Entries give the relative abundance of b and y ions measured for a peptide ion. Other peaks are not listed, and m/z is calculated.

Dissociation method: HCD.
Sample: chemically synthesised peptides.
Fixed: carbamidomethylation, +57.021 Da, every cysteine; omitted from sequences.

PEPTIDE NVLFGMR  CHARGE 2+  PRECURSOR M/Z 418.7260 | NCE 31
175.119 11 y1
214.119 21 b2
327.203 5 b3
363.181 15 y3
510.249 47 y4
623.333 100 y5

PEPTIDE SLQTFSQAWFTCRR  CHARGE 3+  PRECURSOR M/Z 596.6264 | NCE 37
175.119 28 y1
201.123 25 b2
329.182 4 b3
370.187 6 y5++
463.227 10 y6++
498.745 17 y7++
562.775 15 y8++
606.291 62 y9++
679.825 54 y10++
730.349 100 y11++
739.367 3 y5
794.378 87 y12++
996.483 2 y7

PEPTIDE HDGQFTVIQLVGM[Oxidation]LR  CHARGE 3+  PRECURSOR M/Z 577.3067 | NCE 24
175.119 6 y1
288.203 5 y2
296.168 7 y5++
343.648 13 b6++
352.710 5 y6++
393.182 26 b7++
416.739 9 y7++
435.238 6 y3
438.173 3 b4
449.725 46 b8++
473.281 12 y8++
492.260 93 y4
513.754 22 b9++
570.296 29 b10++
585.242 7 b5
591.328 94 y5
648.341 2 b12++
686.289 22 b6
704.412 71 y6
785.358 100 b7
832.471 59 y7
898.442 32 b8
945.555 13 y8
1026.500 36 b9
1044.623 2 y9
1139.584 10 b10

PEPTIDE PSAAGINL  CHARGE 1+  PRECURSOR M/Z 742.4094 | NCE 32
185.092 17 b2
246.145 35 y2
256.129 70 b3
327.166 65 b4
359.229 3 y3
384.188 100 b5
416.250 3 y4
487.287 7 y5
497.272 71 b6
558.325 5 y6
611.315 28 b7
645.357 3 y7

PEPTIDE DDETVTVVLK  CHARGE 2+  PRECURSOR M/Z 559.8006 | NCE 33
147.113 41 y1
231.061 100 b2
260.197 47 y2
329.729 2 y6++
359.265 43 y3
360.104 31 b3
458.334 20 y4
461.151 12 b4
559.381 92 y5
658.450 55 y6
661.268 1 b6
759.497 66 y7
888.540 24 y8

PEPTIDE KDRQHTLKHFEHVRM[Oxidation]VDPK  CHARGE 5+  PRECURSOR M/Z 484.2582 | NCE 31
147.113 20 y1
244.166 100 y2
333.178 6 b5++
383.701 3 b6++
431.239 4 b10+++
440.243 3 b7++
474.253 3 b11+++
499.266 2 y8++
519.939 4 b12+++
528.289 36 b4
552.962 1 b13+++
572.820 1 b9++
646.355 2 b10++
665.348 2 b5
673.351 2 y16+++
705.851 1 y11++
710.876 2 b11++